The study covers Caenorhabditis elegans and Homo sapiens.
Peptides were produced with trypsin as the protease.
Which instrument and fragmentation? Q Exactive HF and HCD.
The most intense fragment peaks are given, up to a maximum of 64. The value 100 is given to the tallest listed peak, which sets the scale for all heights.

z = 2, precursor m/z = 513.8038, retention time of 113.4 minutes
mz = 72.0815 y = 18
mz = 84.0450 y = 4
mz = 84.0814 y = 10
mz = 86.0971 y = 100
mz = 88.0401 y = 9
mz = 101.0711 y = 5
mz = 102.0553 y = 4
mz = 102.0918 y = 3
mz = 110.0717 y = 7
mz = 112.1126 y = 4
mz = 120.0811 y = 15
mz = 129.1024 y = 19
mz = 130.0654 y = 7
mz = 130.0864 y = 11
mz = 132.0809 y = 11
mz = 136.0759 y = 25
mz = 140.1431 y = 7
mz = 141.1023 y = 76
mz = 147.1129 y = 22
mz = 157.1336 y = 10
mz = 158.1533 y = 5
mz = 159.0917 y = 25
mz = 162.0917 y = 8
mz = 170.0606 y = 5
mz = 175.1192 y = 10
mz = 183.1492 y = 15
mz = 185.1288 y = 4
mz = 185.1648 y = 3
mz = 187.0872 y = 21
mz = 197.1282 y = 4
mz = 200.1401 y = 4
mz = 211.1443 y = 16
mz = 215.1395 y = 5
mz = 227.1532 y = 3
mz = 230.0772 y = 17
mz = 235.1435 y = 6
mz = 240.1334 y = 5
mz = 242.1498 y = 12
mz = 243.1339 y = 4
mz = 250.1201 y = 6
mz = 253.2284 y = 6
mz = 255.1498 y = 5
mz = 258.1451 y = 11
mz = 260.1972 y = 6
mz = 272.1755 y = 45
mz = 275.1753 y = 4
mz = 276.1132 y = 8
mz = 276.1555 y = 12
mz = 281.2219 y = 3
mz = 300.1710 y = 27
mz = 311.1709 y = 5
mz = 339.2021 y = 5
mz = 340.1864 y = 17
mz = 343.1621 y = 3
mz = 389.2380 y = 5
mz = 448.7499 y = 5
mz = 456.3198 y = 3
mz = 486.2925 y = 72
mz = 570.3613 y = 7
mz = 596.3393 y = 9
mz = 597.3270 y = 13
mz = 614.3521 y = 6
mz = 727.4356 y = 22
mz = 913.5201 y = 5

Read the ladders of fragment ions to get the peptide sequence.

Precursor at m/z 513.8038 and 2+, hence neutral mass 1025.593 Da.

y series | from C-terminus | start H2O + H+ (19.018):
y1 147.1129: +128.0951 = K
y2 276.1555: +129.0426 = E
y3 389.2380: +113.0825 = L/I
y4 486.2925: +97.0545 = P
y5 614.3521: +128.0596 = Q
y6 727.4356: +113.0835 = L/I
y7 913.5201: +186.0845 = W
Going from the last y ion to the whole peptide (MH+): 113.08 = L/I

Peptide match LWLQPLEK; calc. mass 1025.591 Da. Caveat: nothing in these steps tells L from I.

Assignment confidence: 0.99
Peak identities: imm. E-18 at 84.0450, imm. K-17 at 84.0814, imm. L/I at 86.0971, imm. Q at 101.0711, imm. E at 102.0553, y(1)-18 at 129.1024, y(1)-17 at 130.0864, y(1) at 147.1129, imm. W at 159.0917, int PL-28 at 183.1492, int PL at 211.1443, int LE-28 at 215.1395, int LQ at 242.1498, int LE at 243.1339, y(2)-18 at 258.1451, a(2) at 272.1755, y(2) at 276.1555, b(2) at 300.1710, int LQP at 339.2021, int PLE at 340.1864, y(3) at 389.2380, y(7)-17^2+ at 448.7499, y(4) at 486.2925, y(5)-18 at 596.3393, y(5)-17 at 597.3270, y(5) at 614.3521, y(6) at 727.4356, y(7) at 913.5201